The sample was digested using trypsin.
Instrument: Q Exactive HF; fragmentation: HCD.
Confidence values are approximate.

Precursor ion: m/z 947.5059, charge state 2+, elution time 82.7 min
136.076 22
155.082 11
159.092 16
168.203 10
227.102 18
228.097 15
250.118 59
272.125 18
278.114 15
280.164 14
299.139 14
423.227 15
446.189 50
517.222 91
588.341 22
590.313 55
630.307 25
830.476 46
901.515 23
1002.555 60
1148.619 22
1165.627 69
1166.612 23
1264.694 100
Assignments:
588.341	y5
830.476	y7 +LE
901.515	y8 +A
1002.555	y9 +T
1165.627	y10 +Y
1264.694	y11 +V
446.189	b4
517.222	b5 +A
630.307	b6 +I
228.097	b2-H2O
299.139	b3-H2O
272.125	internal AEA
136.076	imm(Y)
ID: (+57.02)-STAEAIVYTALETLAQR [0.75]; or none of these [0.25]
Measured neutral mass: 1892.997 Da